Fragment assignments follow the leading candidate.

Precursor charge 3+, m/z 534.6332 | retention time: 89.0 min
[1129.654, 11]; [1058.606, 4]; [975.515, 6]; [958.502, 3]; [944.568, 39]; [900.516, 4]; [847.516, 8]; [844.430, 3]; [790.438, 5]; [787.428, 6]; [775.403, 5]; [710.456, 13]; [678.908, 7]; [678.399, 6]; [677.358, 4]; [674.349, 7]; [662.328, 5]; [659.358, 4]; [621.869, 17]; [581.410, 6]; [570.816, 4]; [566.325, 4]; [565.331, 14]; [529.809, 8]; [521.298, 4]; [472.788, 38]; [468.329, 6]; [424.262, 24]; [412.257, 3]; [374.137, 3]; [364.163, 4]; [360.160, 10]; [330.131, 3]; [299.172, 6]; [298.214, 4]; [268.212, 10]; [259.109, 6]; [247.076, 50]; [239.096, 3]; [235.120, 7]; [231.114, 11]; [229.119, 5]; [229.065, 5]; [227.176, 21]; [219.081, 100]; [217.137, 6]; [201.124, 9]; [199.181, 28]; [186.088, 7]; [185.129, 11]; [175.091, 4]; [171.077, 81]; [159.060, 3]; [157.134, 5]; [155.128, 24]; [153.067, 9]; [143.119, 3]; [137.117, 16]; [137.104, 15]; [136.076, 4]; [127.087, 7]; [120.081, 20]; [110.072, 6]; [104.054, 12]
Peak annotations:
104.054 imm M
110.072 imm H
137.117 y1-H2O
155.128 y1
157.134 LA-CO internal
185.129 LA internal
186.088 AN internal
199.181 LL-CO internal
201.124 LS internal
219.081 a2
227.176 LL internal
229.065 b2-H2O
235.120 PH internal
247.076 b2
268.212 y2
298.214 LLA internal
299.172 LAN internal
360.160 b3
364.163 PHE internal
412.257 LLAN internal
424.262 y7²⁺
468.329 y4
472.788 y8²⁺
521.298 y9-NH3²⁺
529.809 y9²⁺
565.331 y10²⁺
581.410 y5
621.869 y11²⁺
710.456 y6
847.516 y7
944.568 y8
1058.606 y9
1129.654 y10
Candidate: DMLLANPHELSLLK[Label:13C(6)15N(2)] (almost certain)
PTMs: a heavy SILAC label on K14 | Molecular formula: C65[13C]6H120N16[15N]2O21S | Mass error: +2.5 ppm | Matched intensity: 67% | Bond coverage: 11 of 13 | Species: Homo sapiens | Measured neutral mass: 1600.878 Da | Stretches of unproven order: D1-M2, S11-L12

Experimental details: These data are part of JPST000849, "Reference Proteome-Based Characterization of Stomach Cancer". The sample material stems from Homo sapiens. Recorded for this sample: strain: SNU-16; material: cells; health: stomach cancer; fraction: fraction 6. Enzyme used for proteolysis: trypsin. The instrument in this experiment was Q Exactive; ions were fragmented by HCD.